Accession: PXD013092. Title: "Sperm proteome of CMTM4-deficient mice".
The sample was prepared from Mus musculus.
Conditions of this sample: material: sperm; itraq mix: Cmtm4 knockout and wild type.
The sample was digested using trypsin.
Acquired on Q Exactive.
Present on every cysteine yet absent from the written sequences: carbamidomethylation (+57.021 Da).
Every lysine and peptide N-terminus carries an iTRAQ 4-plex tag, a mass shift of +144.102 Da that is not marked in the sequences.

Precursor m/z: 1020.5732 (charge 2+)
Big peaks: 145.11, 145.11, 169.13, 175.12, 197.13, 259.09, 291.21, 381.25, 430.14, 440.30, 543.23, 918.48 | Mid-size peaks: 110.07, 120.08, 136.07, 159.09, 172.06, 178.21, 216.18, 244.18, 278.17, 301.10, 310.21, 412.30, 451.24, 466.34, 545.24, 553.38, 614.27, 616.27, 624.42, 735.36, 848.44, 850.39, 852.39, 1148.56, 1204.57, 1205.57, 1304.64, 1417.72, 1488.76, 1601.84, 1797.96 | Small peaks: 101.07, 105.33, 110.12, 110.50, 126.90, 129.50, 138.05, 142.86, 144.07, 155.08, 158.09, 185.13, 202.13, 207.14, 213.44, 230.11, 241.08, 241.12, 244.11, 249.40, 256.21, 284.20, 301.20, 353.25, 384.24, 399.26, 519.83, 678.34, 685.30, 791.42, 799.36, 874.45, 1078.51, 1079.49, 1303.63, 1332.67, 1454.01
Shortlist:
- VPVIALVGNDAGWTQISR: highly likely
Mods: only the fixed ones; Monoisotopic mass: 2039.1286 Da; Backbone bonds with an ion: 8 of 17; From protein: 2-hydroxyacyl-CoA lyase 2 (Ilvbl, Q8BU33); Protein positions: 539-556; Species: Mus musculus; Neutral mass: 2039.132 Da
Fragment ions: 101.07 Q immonium, 158.09 y1-NH3+, 159.09 W immonium, 175.12 y1+, 216.18 a1+, 244.18 b1+, 284.20 int(VIA), 310.21 int(PVI), 381.25 int(PVIA), 412.30 a3+, 440.30 b3+, 553.38 b4+, 624.42 b5+, 918.48 y8+, 1204.57 y11+, 1205.57 y11+ 13C, 1303.63 y12+